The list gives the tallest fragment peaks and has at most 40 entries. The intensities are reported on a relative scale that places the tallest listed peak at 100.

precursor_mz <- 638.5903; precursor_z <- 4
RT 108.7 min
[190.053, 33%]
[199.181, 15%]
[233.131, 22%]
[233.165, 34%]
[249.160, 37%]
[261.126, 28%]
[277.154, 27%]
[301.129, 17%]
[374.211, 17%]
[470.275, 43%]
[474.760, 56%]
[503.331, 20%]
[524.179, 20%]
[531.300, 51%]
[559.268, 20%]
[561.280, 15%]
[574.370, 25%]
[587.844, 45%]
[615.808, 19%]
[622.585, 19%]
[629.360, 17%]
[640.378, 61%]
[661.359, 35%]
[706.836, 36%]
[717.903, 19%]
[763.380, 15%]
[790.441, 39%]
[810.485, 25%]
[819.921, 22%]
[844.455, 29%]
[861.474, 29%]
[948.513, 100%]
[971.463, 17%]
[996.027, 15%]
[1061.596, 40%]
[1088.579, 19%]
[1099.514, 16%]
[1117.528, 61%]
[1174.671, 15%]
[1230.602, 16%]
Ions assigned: 233.131 [int(LM(ox)-CO)]; 233.165 [a2]; 261.126 [int(LM(ox))]; 301.129 [int(YH)]; 374.211 [int(LM(ox)I)]; 474.760 [y9 2+]; 503.331 [y4]; 531.300 [y10 2+]; 559.268 [b9 2+]; 561.280 [b4]; 574.370 [y5]; 587.844 [y11 2+]; 615.808 [b10 2+]; 622.585 [parent-CH4SO 4+]; 629.360 [y12-CH4SO 2+]; 661.359 [y12 2+]; 717.903 [y13 2+]; 790.441 [y7]; 844.455 [y8-NH3]; 861.474 [y8]; 948.513 [y9]; 971.463 [b8-H2O]; 996.027 [y18 2+]; 1061.596 [y10]; 1099.514 [b9-H2O]; 1117.528 [b9]; 1174.671 [y11]; 1230.602 [b10]
Best candidate: IFYHPETTQLM(ox)ILSASEATVKR
Certainty: probable, 90%
PTMs: oxidation on M11
Formula: C114H183N29O35S
Calculated monoisotopic mass: 2550.3152 Da
Matched intensity: 70%
Backbone bonds with an ion: 10 of 21
Residues whose order the peaks leave open: I1-H4, P5-Q9, S16-E17, T19-R22

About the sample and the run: Sample species: Homo sapiens. The study maps the protein interaction partners of MAGED2 in HEK293T cells using three different strategies. One strategy compares immunoprecipitations of wild-type MAGED2 and the R446C variant against control immunoprecipitations in triplicate. Sample conditions: strain: HEK293T; material: cells. Peptides were generated by digestion with trypsin. Method used for fragmentation: HCD.